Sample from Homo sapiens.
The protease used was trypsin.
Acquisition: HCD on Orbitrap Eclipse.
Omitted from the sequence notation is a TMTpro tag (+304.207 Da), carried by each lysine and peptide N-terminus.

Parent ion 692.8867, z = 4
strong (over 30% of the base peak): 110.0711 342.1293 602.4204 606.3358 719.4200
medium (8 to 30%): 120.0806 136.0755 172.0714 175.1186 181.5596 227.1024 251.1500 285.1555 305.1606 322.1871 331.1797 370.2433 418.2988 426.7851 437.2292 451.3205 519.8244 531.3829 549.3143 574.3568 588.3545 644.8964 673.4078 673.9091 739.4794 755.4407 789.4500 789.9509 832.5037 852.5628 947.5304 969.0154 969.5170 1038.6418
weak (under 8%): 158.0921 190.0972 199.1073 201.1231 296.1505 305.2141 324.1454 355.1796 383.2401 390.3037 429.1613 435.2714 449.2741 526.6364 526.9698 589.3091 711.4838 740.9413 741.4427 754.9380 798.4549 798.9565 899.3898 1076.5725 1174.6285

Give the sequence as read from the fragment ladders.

Precursor neutral mass is 2767.518 Da (m/z 692.8867, charge state 4+).

In the y series, reading runs from the C-terminus and begins at water plus a proton (19.018):
y1 175.1186: +156.1008 = R
y2 322.1871: +147.0685 = F
y3 435.2714: +113.0843 = L/I
y4 549.3143: +114.0429 = N
y5 606.3358: +57.0215 = G
y6 719.4200: +113.0842 = L/I
y7 832.5037: +113.0837 = L/I
y8 947.5304: +115.0267 = D
y9 1076.5725: +129.0421 = E
Last y -> MH+ (whole peptide): 1691.95 = a gap that this step does not resolve

b-ion series, N-terminus onward, starting at 1.007 (a proton):
b1 418.2988: +417.2915 = L/I with the terminal +304.21
b2 531.3829: +113.0841 = L/I
b3 602.4204: +71.0375 = A
b4 739.4794: +137.0590 = H
b5 852.5628: +113.0834 = L/I
b6 1038.6418: +186.0790 = W

Joining the ladders at b 1038.6418 and y 1076.5725: 654.32 = a gap that this step does not resolve

Reading, N- to C-terminus: LLAHLW[gap 654.32]EDLLGNLFR (unresolved stretches are given as masses). Each L may be isoleucine.

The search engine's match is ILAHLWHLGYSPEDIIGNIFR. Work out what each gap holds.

HLGYSP accounts for the 654.32 gap (calc. 654.313).
Its calculated mass is 2767.513 Da, and the precursor gives 2767.518.

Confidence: confident
Peaks accounted for: H immonium = 110.0711; F immonium = 120.0806; Y immonium = 136.0755; y(1)-NH3 = 158.0921; int. GN = 172.0714; y(1) = 175.1186; int. PE-CO = 199.1073; int. PE = 227.1024; int. HL = 251.1500; int. IGN = 285.1555; int. WH-CO = 296.1505; y(2)-NH3 = 305.1606; intact tag = 305.2141; y(2) = 322.1871; int. WH = 324.1454; int. PED = 342.1293; b(4) 2+ = 370.2433; a(1) = 390.3037; b(1) = 418.2988; b(5) 2+ = 426.7851; int. SPED = 429.1613; y(3) = 435.2714; int. HLW = 437.2292; b(9) 3+ = 449.2741; b(6) 2+ = 519.8244; b(2) = 531.3829; y(4) = 549.3143; b(7) 2+ = 588.3545; y(5)-NH3 = 589.3091; b(3) = 602.4204; y(5) = 606.3358; b(8) 2+ = 644.8964; b(9) 2+ = 673.4078; b(9) 2+ 13C = 673.9091; a(4) = 711.4838; y(6) = 719.4200; b(4) = 739.4794; b(10) 2+ = 754.9380; b(10) 2+ 13C = 755.4407; b(11)-H2O 2+ = 789.4500; b(11)-H2O 2+ 13C = 789.9509; b(11) 2+ = 798.4549; b(11) 2+ 13C = 798.9565; y(7) = 832.5037; b(5) = 852.5628; y(8) = 947.5304; b(14) 2+ = 969.0154; b(14) 2+ 13C = 969.5170; b(6) = 1038.6418; y(9) = 1076.5725